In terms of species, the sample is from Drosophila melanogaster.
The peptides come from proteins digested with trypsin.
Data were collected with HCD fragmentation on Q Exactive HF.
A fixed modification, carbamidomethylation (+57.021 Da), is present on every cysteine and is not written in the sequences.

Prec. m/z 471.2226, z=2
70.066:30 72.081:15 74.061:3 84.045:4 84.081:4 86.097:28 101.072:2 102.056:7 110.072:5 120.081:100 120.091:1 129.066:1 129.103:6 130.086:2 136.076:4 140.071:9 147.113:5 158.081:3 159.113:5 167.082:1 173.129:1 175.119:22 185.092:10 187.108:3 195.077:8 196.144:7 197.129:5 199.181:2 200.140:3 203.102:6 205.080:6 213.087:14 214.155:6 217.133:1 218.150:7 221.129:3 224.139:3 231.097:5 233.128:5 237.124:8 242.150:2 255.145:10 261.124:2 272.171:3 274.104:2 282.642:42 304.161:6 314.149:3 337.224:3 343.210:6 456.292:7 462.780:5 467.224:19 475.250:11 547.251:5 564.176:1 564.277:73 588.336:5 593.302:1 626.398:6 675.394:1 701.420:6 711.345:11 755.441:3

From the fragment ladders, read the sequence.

The uncharged mass of the precursor at m/z 471.2226 (2+) is 940.431 Da.

y ladder as read from the C-terminus, with water plus a proton (19.018) as the base:
y1 175.119: +156.101 = R
y2 304.161: +129.042 = E
y3 467.224: +163.063 = Y
y4 564.277: +97.053 = P
y5 711.345: +147.068 = F
From: last y ion; to: whole peptide (MH+); difference: 230.09 = perhaps E + T, or M + V (order unknown)

From these steps alone: (230.09 Da)FPYER.

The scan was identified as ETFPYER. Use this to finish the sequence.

ET weighs 230.090, for the gap of 230.09.
Whole peptide: calculated 940.429 Da, measured 940.431.

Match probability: 0.98
Peaks accounted for: 70.066 [imm. P], 74.061 [imm. T], 84.045 [imm. E-H2O], 102.056 [a1], 120.081 [imm. F], 136.076 [imm. Y], 175.119 [y1], 203.102 [a2], 213.087 [b2-H2O], 231.097 [b2], 233.128 [int PY-CO], 261.124 [int PY], 282.642 [y4(2+)], 304.161 [y2], 467.224 [y3], 547.251 [y4-NH3], 564.277 [y4], 711.345 [y5]